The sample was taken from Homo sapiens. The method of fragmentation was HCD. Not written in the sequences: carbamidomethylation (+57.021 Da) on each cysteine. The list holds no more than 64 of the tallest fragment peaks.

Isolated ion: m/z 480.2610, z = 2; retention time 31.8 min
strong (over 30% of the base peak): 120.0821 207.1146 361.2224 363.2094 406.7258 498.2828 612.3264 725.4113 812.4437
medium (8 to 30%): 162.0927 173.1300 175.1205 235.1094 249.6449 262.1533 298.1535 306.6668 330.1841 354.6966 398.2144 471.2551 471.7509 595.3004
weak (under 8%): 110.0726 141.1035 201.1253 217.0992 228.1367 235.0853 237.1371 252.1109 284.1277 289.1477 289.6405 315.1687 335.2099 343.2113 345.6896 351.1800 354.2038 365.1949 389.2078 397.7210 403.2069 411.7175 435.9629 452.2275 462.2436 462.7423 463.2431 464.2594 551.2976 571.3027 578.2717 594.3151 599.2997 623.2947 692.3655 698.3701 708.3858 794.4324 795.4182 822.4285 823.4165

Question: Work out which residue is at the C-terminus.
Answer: R (arginine).

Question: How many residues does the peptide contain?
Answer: It contains 8 residues.

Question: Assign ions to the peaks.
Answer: y(1) at 175.1205, y(2) at 262.1533, y(3) at 361.2224, y(4) at 498.2828, y(4)++ at 249.6449, y(5) at 612.3264, y(5)++ at 306.6668, y(6) at 725.4113, y(6)++ at 363.2094, y(7) at 812.4437, y(7)++ at 406.7258, b(2) at 235.1094, b(4) at 462.2436, b(5) at 599.2997, b(6) at 698.3701, y(3)-H2O at 343.2113, y(5)-H2O at 594.3151, y(5)-NH3 at 595.3004, y(5)-NH3++ at 298.1535, y(6)-NH3 at 708.3858, y(6)-H2O++ at 354.2038, y(6)-NH3++ at 354.6966, y(7)-H2O at 794.4324, y(7)-NH3 at 795.4182, y(7)-H2O++ at 397.7210, y(7)-NH3++ at 398.2144, b(2)-H2O at 217.0992, b(3)-H2O at 330.1841, a(2) at 207.1146, a(5) at 571.3027, parent-H2O++ at 471.2551, parent-NH3++ at 471.7509, SI-CO internal at 173.1300, SI internal at 201.1253, IN internal at 228.1367, HV internal at 237.1371, NH internal at 252.1109, SIN internal at 315.1687, NHV internal at 351.1800, INH internal at 365.1949, SINH internal at 452.2275, immonium H at 110.0726, immonium F at 120.0821

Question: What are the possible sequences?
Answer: FSINHVSR - high

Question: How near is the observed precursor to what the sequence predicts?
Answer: Theoretical m/z = 480.2565, thus error = +9.4 ppm.